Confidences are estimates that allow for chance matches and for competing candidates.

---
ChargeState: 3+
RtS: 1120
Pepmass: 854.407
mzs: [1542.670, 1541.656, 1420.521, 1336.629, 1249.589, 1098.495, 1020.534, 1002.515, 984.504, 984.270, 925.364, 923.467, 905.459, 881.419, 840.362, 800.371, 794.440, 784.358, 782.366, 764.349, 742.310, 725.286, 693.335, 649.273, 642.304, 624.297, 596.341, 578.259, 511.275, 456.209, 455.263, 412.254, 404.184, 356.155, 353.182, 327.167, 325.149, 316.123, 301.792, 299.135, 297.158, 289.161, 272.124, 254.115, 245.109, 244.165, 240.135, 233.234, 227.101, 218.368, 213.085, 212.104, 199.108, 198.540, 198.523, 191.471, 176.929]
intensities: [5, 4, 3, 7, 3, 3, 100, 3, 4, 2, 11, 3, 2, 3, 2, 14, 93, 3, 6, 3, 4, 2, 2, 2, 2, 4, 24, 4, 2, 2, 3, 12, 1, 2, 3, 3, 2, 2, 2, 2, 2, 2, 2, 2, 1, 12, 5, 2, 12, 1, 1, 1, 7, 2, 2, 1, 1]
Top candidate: ESEKPASAPSNGASNNPEPTPSPAPK (probable)
PTMs: none; Theoretical neutral mass: 2560.2041 Da; Share of listed intensity explained: 79%; Cleavages seen: 10 of 25; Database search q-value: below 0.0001; Source protein: DUF2433 domain-containing protein (SMACR_00681, A0A8S8ZWR2); Protein positions: 500-525; Taxon: Sordaria macrospora; Observed mass: 2560.199 Da; Order taken from the database: E1-A6, S7-A8, P9-N11, A13-N16, P19-T20, P21-S22, P23-A24, P25-K26
Fragment ions: 244.165 (y2), 412.254 (y4), 596.341 (y6), 794.440 (y8), 923.467 (y9), 1020.534 (y10), 881.419 (y18(2+)), 642.304 (b6), 800.371 (b8), 1098.495 (b11), 578.259 (b12(2+)), 1541.656 (b16), 905.459 (y9-H2O), 1002.515 (y10-H2O), 456.209 (b4-H2O), 624.297 (b6-H2O), 782.366 (b8-H2O), 199.108 (int. PT), 227.101 (int. PE), 299.135 (int. PSN), 316.123 (int. SNN), 327.167 (int. PASA), 353.182 (int. PSPA), 356.155 (int. PSNG), 1542.670 (b16 M+1)

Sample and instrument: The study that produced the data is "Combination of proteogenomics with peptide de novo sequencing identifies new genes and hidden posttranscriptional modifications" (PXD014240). organism=Sordaria macrospora. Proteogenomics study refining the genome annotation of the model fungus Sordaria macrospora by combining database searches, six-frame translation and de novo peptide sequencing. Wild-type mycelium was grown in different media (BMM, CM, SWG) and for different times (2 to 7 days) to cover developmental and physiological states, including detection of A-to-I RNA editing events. The sample: strain: R19027 (wild type); genotype: wild type; genome: PRJNA391581; material: mycelium; time: 7 days; medium: BMM liquid medium; method: trypsin digestion, pH 8. Enzyme: trypsin.